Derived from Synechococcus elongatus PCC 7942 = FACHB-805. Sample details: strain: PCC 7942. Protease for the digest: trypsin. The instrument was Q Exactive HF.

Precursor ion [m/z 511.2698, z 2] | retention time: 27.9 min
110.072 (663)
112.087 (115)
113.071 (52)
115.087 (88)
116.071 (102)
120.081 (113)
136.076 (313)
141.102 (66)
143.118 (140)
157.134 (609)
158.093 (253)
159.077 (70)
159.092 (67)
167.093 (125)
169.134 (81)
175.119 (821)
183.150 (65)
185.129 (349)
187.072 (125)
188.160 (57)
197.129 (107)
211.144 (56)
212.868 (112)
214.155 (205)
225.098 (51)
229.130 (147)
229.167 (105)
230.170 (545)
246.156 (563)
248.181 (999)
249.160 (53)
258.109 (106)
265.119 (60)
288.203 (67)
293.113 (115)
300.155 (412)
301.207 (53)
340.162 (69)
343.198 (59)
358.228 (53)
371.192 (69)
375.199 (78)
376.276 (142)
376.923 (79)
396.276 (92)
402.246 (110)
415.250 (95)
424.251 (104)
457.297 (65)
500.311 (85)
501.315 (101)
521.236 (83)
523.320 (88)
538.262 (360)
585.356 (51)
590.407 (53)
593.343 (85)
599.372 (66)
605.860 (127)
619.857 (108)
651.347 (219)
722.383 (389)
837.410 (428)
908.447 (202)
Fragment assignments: y1 = 175.119 | y2 = 246.156 | y3 = 375.199 | y4 = 538.262 | y5 = 651.347 | y6 = 722.383 | y7 = 837.410 | y8 = 908.447 | b2 = 185.129 | b3 = 300.155 | b4 = 371.192 | y1-NH3 = 158.093 | y2-NH3 = 229.130 | y4-NH3 = 521.236 | a2 = 157.134 | a4 = 343.198 | internal AD-CO = 159.077 | internal AD = 187.072 | internal ADA = 258.109 | internal YE-CO = 265.119 | internal YE = 293.113 | immonium R-NH3 = 112.087 | immonium Y = 136.076
Top candidate: LADAIYEAR (prob. 0.99)
Modified residues: none
Molecular formula: C45H72N12O15
Precursor error: +1.0 ppm
Matched intensity: 52%
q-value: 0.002
Order taken from the database: none